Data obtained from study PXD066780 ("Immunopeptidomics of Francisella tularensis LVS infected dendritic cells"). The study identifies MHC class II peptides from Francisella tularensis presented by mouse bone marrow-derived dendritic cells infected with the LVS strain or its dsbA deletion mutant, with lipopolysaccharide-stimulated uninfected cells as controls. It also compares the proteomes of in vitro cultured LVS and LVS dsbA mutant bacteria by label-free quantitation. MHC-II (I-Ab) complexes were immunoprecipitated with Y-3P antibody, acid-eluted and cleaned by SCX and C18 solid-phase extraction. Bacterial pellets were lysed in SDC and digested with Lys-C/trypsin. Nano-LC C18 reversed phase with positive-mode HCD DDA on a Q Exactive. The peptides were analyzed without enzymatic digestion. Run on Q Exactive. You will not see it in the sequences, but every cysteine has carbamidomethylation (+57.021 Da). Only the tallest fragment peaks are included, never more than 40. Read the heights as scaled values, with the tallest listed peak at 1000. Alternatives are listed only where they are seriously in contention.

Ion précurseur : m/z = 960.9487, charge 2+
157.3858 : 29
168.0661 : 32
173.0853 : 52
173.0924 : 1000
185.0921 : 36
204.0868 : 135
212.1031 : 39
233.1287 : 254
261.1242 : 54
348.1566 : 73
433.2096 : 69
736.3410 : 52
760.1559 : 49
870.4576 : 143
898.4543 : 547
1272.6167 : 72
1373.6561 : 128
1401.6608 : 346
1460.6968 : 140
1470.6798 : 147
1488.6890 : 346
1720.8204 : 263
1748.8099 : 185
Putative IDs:
#1 SFGPARGPQPNYESPYPG - 90%
Modifications: none
Theoretical neutral mass: 1919.8802 Da
Matched intensity: 93%
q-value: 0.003
Protein: SEC24 homolog C, COPII coat complex component (Sec24c, G3X972)
Location: 287-304
Neutral mass: 1919.883 Da
Order not shown by the fragments: S1-Q9, P10-Y12, P15-Y16, P17-G18
Ion assignments: 173.0924: y2, 185.0921: int SP, 212.1031: int PN, 233.1287: int PY-CO, 261.1242: int PY, 348.1566: int SPY, 433.2096: y4, 736.3410: b14-NH3^2, 870.4576: a9, 898.4543: b9, 1272.6167: b12, 1373.6561: a13, 1401.6608: b13, 1460.6968: a14, 1470.6798: b14-H2O, 1488.6890: b14, 1720.8204: a16, 1748.8099: b16